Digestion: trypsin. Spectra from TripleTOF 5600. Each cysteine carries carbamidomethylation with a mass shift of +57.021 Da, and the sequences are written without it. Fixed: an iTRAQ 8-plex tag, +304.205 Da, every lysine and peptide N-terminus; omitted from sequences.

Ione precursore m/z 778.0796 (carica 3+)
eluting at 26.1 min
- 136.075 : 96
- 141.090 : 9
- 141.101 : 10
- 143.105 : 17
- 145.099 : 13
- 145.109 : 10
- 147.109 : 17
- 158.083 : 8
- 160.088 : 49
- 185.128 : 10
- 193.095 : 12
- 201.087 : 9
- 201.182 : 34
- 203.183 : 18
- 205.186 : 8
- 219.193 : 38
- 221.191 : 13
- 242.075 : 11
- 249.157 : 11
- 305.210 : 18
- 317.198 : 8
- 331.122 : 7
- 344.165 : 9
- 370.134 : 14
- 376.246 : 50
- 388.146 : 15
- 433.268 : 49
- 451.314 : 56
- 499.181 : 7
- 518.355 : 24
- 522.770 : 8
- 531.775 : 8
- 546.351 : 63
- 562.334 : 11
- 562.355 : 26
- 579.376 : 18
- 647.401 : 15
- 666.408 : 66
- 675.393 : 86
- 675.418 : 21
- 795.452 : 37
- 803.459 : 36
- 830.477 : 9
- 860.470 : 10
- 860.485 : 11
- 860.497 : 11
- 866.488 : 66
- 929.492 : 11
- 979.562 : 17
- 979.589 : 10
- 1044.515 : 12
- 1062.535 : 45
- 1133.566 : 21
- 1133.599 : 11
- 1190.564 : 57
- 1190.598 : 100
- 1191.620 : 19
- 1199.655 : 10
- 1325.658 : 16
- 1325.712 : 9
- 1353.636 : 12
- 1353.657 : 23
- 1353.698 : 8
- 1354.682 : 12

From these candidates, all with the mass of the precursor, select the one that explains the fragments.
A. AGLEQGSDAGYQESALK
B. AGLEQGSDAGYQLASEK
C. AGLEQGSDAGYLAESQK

C fits best. How many b and y ions match? 13 for A, 13 for B and 17 for C.

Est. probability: 99%
Ion assignments:
* 1190.60 = b10
* 136.08 = imm. Y
* 675.39 = b4
* 866.49 = y5
* 666.41 = y3
* 546.35 = b3
* 451.31 = y1
* 376.25 = b1
* 433.27 = b2
* 1062.54 = b8
* 795.45 = y4
* 803.46 = b5
* 562.36 = y2-NH3
* 518.36 = a3
* 1353.66 = b11
* 1133.57 = b9
* 579.38 = y2
* 305.21 = cleaved tag
* 979.56 = y6
* 1325.66 = a11
* 647.40 = a4
* 388.15 = internal QGSD
* 1044.52 = b8-H2O
* 860.49 = b6
* 929.49 = b7-H2O
* 1199.66 = y8
* 185.13 = internal LA
* 201.09 = internal AE
* 331.12 = internal GSDA